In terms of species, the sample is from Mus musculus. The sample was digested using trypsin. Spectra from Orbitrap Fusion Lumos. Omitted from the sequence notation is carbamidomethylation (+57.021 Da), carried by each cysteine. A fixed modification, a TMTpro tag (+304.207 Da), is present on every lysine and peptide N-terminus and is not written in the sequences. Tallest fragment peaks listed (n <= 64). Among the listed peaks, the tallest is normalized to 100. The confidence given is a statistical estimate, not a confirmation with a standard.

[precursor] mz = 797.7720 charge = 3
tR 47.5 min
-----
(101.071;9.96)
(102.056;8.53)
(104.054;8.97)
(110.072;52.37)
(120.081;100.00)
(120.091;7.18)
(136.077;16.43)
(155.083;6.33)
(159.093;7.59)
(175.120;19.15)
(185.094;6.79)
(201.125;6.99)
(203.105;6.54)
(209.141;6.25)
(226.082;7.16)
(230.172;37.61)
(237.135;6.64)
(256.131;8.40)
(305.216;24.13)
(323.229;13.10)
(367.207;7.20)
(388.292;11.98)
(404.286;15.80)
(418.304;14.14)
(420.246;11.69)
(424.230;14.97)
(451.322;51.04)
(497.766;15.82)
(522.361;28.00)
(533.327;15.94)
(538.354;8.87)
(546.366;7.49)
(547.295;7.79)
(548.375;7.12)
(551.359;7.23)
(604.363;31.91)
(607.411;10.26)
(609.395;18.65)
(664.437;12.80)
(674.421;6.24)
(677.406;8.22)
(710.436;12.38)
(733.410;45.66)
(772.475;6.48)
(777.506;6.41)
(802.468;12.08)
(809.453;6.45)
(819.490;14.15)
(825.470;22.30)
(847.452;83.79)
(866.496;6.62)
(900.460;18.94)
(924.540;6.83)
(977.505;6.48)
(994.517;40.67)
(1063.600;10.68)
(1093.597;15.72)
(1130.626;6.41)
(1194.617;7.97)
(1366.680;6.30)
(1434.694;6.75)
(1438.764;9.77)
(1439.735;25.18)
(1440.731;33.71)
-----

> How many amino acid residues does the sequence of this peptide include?
17 residues in total.

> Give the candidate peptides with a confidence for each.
{"DLAENFVTTATVDTSAK": "almost certain"}

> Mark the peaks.
- 102.056: immonium E
- 120.081: immonium F
- 185.094: internal-TT-H2O
- 201.125: internal-VT
- 203.105: internal-TT
- 305.216: whole tag
- 420.246: b1
- 451.322: y1
- 522.361: y2
- 533.327: b2
- 604.363: b3
- 609.395: y3
- 710.436: y4
- 733.410: b4
- 825.470: y5
- 847.452: b5
- 924.540: y6
- 977.505: b6-NH3
- 994.517: b6
- 1093.597: b7
- 1194.617: b8

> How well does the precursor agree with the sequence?
Since the calculated m/z is 797.7681, the error works out to +4.8 ppm.